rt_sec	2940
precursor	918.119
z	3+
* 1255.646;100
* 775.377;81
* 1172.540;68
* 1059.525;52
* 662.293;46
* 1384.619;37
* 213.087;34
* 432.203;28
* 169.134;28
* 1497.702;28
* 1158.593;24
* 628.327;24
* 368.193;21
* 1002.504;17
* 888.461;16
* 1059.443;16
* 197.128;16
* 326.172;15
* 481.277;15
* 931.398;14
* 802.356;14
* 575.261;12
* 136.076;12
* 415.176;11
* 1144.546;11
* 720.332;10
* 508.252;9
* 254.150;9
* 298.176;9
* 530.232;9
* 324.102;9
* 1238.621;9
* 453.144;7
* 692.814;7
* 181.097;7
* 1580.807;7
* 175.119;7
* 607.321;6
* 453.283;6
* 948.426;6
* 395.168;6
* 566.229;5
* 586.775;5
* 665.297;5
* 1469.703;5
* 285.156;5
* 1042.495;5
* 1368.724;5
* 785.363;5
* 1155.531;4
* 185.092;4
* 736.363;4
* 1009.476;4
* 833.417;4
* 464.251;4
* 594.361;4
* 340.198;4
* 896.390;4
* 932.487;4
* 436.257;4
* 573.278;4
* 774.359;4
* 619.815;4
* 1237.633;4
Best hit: YC[+57.0215]ELVHEQLPDIPIGNILSEPC[+57.0215]R
ID confidence: 99%
PTMs: carbamidomethylation on C2 and carbamidomethylation on C22
Calculated monoisotopic mass: 2751.3360 Da
Matched intensity: 56%
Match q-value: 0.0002
From protein: mannose-1-phosphate guanylyltransferase (CUC04_02110, A0A0S3UHZ2)
Organism: Prevotella intermedia
Neutral mass: 2751.335 Da
Order not fixed by the main ion series: Y1-C2, P10-D11, I14-E20, P21-C22
Assigned peaks:
  1255.646 y11
  1172.540 b9
  1384.619 b11
  213.087 int PD
  432.203 y3
  1497.702 b12
  1158.593 y10
  628.327 y11++
  326.172 int LPD
  931.398 b7
  802.356 b6
  136.076 Y immonium
  415.176 y3-NH3
  1144.546 a9
  508.252 int HEQL
  530.232 b8++
  324.102 b2
  1238.621 y11-NH3
  453.144 b3
  692.814 b11++
  1580.807 y14
  175.119 y1
  395.168 int HEQ
  566.229 b4
  586.775 b9++
  665.297 b5
  1469.703 a12
  285.156 int IGN
  1368.724 y12
  185.092 int PD-CO
  774.359 a6
  619.815 y11-NH3++
  1237.633 y11-H2O

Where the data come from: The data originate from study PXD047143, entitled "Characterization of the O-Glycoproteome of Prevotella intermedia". The specimen is from Prevotella intermedia ATCC 25611 = DSM 20706. Sample conditions: strain: ATCC 25611. Proteolysis was carried out with trypsin. Acquisition details: instrument Orbitrap Fusion Lumos, fragmentation HCD.